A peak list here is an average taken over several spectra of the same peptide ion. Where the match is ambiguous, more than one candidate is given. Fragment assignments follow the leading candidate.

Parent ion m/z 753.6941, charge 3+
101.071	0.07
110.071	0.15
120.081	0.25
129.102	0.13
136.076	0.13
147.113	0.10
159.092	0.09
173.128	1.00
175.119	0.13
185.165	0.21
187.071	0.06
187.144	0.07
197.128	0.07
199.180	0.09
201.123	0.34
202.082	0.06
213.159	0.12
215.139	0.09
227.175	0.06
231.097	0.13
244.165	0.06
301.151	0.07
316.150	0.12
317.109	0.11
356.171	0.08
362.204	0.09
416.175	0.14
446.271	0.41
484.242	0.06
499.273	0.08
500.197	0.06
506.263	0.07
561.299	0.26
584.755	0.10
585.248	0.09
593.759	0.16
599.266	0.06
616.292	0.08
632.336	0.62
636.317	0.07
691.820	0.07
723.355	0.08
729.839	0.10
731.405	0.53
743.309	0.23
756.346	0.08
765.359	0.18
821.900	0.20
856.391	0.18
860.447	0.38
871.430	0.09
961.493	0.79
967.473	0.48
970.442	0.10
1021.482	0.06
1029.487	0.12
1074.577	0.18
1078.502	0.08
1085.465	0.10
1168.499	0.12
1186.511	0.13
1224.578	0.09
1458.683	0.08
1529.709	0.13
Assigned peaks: Imm-Q (101.071) | Imm-H (110.071) | Imm-F (120.081) | y1-H2O (129.102) | y1 (147.113) | a2 (173.128) | b2 (201.123) | b3 (316.150) | y4 (362.204) | y9++ (484.242) | b5-H2O (500.197) | b6-H2O (599.266) | y6 (636.317) | y7 (723.355) | y13++ (729.839) | y14-H2O++ (756.346) | y14++ (765.359) | y15++ (821.900) | y16++ (871.430) | y9 (967.473) | y10-NH3 (1078.502) | y11 (1224.578) | y13 (1458.683) | y14 (1529.709)
Proposed peptide: SLDSN[Deamidated]VIASFEQPFSHHGGTK
Estimated probability: 99%
Modifications: deamidation on N5; Chemical formula: C99H147N27O34; Theoretical neutral mass: 2258.0604 Da; Share of listed intensity explained: 38%; Bond coverage: 12 of 20; From protein: Phosphogluconate dehydratase (edd, P0ADF6); Position in protein: 401-421; Order not fixed by the main ion series: S1-L2, S4-N5, S9-F10, E11-Q12, P13-F14, G18-T20

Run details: The sample derives from Escherichia coli. For these spectra the fragmentation method was HCD.